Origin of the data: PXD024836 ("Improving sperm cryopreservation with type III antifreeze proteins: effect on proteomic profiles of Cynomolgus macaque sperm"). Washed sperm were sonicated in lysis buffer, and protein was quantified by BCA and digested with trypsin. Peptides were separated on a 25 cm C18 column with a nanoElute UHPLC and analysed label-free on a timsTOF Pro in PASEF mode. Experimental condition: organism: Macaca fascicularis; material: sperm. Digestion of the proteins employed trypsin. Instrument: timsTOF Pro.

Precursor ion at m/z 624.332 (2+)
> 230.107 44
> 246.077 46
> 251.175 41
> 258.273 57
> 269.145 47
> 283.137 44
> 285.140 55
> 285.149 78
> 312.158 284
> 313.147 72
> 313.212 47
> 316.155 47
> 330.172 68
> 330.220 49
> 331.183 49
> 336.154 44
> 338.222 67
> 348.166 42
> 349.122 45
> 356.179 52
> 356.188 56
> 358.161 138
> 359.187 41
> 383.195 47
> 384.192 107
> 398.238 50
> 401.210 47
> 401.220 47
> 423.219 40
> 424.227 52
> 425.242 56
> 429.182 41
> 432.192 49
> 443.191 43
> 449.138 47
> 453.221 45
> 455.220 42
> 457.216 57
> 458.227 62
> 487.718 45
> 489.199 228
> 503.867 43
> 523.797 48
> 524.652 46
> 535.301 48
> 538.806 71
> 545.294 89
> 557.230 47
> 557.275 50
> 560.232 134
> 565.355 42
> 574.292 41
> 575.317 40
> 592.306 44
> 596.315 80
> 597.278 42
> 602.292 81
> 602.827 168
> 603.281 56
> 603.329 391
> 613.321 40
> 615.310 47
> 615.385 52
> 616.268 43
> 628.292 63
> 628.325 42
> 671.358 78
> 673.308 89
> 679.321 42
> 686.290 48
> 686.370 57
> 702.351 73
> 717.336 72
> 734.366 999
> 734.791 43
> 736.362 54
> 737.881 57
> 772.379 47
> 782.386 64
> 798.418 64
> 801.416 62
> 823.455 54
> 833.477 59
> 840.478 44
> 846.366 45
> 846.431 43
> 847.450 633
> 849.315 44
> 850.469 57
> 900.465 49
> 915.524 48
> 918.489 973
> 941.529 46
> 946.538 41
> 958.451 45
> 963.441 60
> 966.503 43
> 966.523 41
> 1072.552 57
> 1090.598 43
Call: GTK[Carbamyl]ALMDEIVK
Estimated confidence: 90%
Alternative assignments: nothing close
Modified residues: carbamylation on K3 | Molecular formula: C53H94N14O18S | Calculated monoisotopic mass: 1246.6591 Da | Intensity explained: 46% | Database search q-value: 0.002 | Measured neutral mass: 1246.649 Da
Annotation: 734.366 [y6+]; 918.489 [y8+]; 847.450 [y7+]; 603.329 [y5+]; 312.158 [b3-H2O+]; 489.199 [internal-LMDE]; 545.294 [y9++]; 717.336 [y6-NH3+]; 313.147 [b3-NH3+]; 330.172 [b3+]; 1072.552 [y9-NH3+]; 424.227 [y7++]; 900.465 [y8-H2O+]; 401.210 [b4+]; 383.195 [b4-H2O+]